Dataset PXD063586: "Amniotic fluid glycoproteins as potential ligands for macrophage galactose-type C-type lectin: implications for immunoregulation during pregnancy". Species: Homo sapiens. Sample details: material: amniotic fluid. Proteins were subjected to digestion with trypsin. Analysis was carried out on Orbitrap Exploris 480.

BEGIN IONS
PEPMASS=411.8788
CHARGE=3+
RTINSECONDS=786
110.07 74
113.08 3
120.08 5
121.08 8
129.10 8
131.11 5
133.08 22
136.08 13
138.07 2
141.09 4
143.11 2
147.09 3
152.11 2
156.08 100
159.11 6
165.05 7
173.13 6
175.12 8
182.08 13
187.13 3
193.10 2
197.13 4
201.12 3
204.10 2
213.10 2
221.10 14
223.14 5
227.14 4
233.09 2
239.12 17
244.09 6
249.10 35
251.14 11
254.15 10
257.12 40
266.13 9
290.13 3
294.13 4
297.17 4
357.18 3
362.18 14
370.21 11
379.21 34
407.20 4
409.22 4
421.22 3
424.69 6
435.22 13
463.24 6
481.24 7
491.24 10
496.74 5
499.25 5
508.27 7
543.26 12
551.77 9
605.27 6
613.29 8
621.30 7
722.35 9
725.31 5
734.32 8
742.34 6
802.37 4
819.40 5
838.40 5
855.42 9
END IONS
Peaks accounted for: 156.08 -> y1 +H, 257.12 -> y2 +T, 370.21 -> y3 +L, 499.25 -> y4 +E, 613.29 -> y5 +N, 742.34 -> y6 +E, 855.42 -> y7 +L, 496.74 -> y8(2+) +H, 379.21 -> b3 +LQH, 138.07 -> y1-18, 481.24 -> y4-18, 725.31 -> y6-17, 838.40 -> y7-17, 551.77 -> y9-18(2+), 362.18 -> b3-17, 244.09 -> int(EN), 357.18 -> int(LEN), 110.07 -> Imm-H
Sequence: LQHLENELTH, 99%
Modifications: none | Calculated mass: 1232.6149 Da | Precursor error: -0.3 ppm | Bond coverage: 8 of 9 | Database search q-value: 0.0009 | Protein match: Alpha-1-antitrypsin (SERPINA1, P01009) | Measured neutral mass: 1232.615 Da | Specificity: one end was not made by the enzyme